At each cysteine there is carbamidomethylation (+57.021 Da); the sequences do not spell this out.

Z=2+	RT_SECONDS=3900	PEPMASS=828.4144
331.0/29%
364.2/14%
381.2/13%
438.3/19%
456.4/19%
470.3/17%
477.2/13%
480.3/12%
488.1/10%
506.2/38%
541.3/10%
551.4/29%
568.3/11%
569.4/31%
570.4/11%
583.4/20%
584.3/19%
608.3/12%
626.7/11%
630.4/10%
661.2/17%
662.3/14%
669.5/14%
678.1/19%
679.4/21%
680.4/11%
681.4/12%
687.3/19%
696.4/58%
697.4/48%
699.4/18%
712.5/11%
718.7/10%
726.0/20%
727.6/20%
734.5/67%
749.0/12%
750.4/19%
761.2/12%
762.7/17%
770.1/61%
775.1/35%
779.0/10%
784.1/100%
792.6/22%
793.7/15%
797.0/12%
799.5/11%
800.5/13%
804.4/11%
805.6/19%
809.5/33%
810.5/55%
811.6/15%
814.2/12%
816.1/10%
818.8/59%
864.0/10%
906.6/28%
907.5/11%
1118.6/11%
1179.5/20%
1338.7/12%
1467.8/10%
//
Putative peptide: IHILPSMNPDGYEVA, tentative, 50%; IHLLPSMNPDGYEVA, tentative, 50%
These differ only by I and L, which have the same mass.
Measured neutral mass: 1654.814 Da
Peak annotations (best match):
b3 364.2
b4 477.2
b13++ 734.5
y7 750.4
b14++ 784.1
b7 792.6
b8 906.6
b8 isotope 907.5
b10 1118.6
y11 1179.5
b12 1338.7
b13 1467.8

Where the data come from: Recorded for this sample: organism: Grouper iridovirus; grouper (host cells); strain: grouper kidney (GK) cell line; material: culture supernatant (secretome); treatment: Grouper iridovirus infection; dose: MOI 0.1; time: 24 hours post infection; extract: 0.1 µm filtered, 3 kDa concentrated supernatant proteins. Cleavage enzyme: trypsin. Acquired on LTQ Orbitrap Velos with CID. Expect fragment mass errors of up to 0.5 m/z.